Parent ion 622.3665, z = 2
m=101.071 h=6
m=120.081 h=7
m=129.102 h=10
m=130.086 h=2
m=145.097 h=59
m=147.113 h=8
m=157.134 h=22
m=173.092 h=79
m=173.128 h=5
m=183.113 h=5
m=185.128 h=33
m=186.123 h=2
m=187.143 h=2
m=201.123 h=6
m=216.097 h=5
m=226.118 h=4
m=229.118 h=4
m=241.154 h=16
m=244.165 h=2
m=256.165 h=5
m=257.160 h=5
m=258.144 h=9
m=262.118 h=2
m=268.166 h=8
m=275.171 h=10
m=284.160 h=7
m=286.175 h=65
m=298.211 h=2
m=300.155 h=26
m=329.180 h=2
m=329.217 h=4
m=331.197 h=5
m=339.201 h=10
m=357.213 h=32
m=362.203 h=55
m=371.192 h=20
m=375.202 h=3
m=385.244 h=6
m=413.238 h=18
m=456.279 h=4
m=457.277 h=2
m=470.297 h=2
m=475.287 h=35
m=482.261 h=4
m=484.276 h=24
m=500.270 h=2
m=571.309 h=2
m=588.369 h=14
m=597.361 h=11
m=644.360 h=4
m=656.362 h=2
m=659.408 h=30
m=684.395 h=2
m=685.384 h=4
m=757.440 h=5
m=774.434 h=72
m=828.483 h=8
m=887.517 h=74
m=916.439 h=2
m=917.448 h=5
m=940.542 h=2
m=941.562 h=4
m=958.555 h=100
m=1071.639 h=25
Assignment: TAIAIDAIISQK (confidence 99%)
Mods: none
Molecular formula: C55H98N14O18
Precursor mass error: +0.1 ppm
Measured neutral mass: 1242.718 Da
Residues whose order the peaks leave open: T1-A2
Identified fragments: y1 147.113 | y2 275.171 | y3 362.203 | y4 475.287 | y5 588.369 | y6 659.408 | y7 774.434 | y8 887.517 | y9 958.555 | y10 1071.639 | b2 173.092 | b3 286.175 | b4 357.213 | b5 470.297 | b7 656.362 | y1-H2O 129.102 | y1-NH3 130.086 | y2-H2O 257.160 | y2-NH3 258.144 | y4-H2O 457.277 | y9-H2O 940.542 | b3-H2O 268.166 | b4-H2O 339.201 | a2 145.097 | a4 329.217 | AI-CO internal 157.134 | IS-CO internal 173.128 | IS-H2O internal 183.113 | AI internal 185.128 | IS internal 201.123 | SQ internal 216.097 | ID internal 229.118 | AIA internal 256.165 | IAI internal 298.211 | AID internal 300.155 | ISQ internal 329.180 | AIDA internal 371.192 | AIIS internal 385.244 | IAID internal 413.238 | imm(Q) 101.071

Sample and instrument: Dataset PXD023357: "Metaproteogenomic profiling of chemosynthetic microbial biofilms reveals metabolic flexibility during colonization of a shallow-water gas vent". Sample details: organism: microbial mat metagenome (Epsilon- and Gammaproteobacteria); material: filamentous microbial biofilm; setting: shallow-water marine gas vent, about 3 m depth; extract: total protein, Laemmli buffer and urea, in-gel trypsin digest; method: label-free nanoLC-MS/MS, C18, Q Exactive HF, data-dependent acquisition. Protease for the digest: trypsin.